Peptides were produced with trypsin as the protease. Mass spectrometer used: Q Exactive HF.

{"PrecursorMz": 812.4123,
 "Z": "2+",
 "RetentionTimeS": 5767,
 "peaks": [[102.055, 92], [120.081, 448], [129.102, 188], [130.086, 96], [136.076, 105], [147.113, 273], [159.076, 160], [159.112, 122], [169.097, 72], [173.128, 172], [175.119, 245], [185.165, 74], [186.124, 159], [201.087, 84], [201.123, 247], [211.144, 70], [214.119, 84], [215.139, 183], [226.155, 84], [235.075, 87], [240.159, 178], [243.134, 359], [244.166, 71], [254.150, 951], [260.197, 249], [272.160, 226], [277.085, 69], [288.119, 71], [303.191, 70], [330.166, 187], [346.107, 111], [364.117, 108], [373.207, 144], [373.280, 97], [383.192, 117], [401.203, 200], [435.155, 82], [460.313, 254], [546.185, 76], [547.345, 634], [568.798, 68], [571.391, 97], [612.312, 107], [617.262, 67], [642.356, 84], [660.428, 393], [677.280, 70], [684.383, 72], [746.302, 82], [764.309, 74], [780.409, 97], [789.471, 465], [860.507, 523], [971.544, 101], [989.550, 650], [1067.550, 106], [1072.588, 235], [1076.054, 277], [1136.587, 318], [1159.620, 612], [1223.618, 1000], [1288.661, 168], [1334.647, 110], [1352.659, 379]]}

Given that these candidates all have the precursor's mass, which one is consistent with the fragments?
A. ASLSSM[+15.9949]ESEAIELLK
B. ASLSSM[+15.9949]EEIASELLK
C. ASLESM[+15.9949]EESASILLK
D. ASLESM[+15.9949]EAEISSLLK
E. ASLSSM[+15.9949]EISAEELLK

Choose D, ASLESM[+15.9949]EAEISSLLK.

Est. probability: 0.99
What each peak is: [(147.11, "y1"), (260.20, "y2"), (373.28, "y3"), (460.31, "y4"), (547.35, "y5"), (660.43, "y6"), (789.47, "y7"), (860.51, "y8"), (989.55, "y9"), (1136.59, "y10"), (568.80, "y10^2"), (1223.62, "y11"), (612.31, "y11^2"), (1352.66, "y12"), (159.08, "b2"), (272.16, "b3"), (401.20, "b4"), (764.31, "b7"), (129.10, "y1-18"), (130.09, "y1-17"), (971.54, "y9-18"), (1072.59, "y10-64"), (1159.62, "y11-64"), (1288.66, "y12-64"), (1334.65, "y12-18"), (254.15, "b3-18"), (383.19, "b4-18"), (617.26, "b6-18"), (746.30, "b7-18"), (244.17, "a3"), (373.21, "a4"), (780.41, "p-64^2"), (173.13, "internal-SL-28"), (201.09, "internal-EA"), (201.12, "internal-SL"), (215.14, "internal-LE-28"), (235.08, "internal-SM[+15.9949]"), (243.13, "internal-LE"), (277.09, "internal-M[+15.9949]E"), (330.17, "internal-SLE"), (346.11, "internal-ESM[+15.9949]-18"), (364.12, "internal-ESM[+15.9949]"), (435.16, "internal-SM[+15.9949]EA"), (102.06, "Imm-E")]